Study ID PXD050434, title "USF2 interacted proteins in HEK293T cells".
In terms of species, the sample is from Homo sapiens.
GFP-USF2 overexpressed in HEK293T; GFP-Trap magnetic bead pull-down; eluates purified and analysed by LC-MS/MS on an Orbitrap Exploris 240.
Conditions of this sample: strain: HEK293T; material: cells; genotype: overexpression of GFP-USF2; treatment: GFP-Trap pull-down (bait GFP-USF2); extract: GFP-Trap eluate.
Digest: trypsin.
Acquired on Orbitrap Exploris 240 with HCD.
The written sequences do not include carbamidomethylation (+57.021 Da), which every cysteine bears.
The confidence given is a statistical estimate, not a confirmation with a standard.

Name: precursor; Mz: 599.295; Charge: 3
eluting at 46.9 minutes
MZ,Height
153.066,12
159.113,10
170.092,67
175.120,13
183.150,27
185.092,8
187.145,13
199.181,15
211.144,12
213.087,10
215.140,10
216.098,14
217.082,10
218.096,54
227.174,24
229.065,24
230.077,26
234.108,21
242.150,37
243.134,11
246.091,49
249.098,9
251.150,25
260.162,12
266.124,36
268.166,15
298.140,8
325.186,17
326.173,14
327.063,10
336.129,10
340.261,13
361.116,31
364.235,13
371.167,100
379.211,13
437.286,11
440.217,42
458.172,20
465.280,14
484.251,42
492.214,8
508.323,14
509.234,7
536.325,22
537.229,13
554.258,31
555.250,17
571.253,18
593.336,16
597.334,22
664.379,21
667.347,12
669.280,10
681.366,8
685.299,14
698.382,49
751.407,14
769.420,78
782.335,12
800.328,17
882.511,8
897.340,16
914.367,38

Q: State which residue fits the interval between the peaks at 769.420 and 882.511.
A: It works out to 113.091, which fits leucine or isoleucine (L/I) (residue mass 113.084).

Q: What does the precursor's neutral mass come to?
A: 1794.863 Da = 3 × (m/z − 1.00728).

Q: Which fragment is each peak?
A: 234.108 (y(2)+ +QS) | 371.167 (y(3)+ +H) | 484.251 (y(4)+ +L) | 597.334 (y(5)+ +L) | 698.382 (y(6)+ +T) | 769.420 (y(7)+ +A) | 882.511 (y(8)+ +I) | 246.091 (b(2)+ +NM) | 361.116 (b(3)+ +D) | 458.172 (b(4)+ +P) | 571.253 (b(5)+ +L) | 685.299 (b(6)+ +N) | 800.328 (b(7)+ +D) | 914.367 (b(8)+ +N) | 216.098 (y(2)-H2O+) | 217.082 (y(2)-NH3+) | 751.407 (y(7)-H2O+) | 229.065 (b(2)-NH3+) | 897.340 (b(8)-NH3+) | 218.096 (a(2)+) | 183.150 (internal PL-CO) | 185.092 (internal DP-CO) | 187.145 (internal TL-CO) | 199.181 (internal LL-CO) | 211.144 (internal PL) | 213.087 (internal DP) | 215.140 (internal TL) | 227.174 (internal LL) | 230.077 (internal ND) | 251.150 (internal LH) | 266.124 (internal HQ) | 325.186 (internal PLN) | 326.173 (internal DPL) | 364.235 (internal LLH) | 379.211 (internal LHQ) | 440.217 (internal DPLN) | 465.280 (internal TLLH) | 554.258 (internal PLNDN)

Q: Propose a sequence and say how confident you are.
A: NMDPLNDNIATLLHQS
Posterior probability: 0.99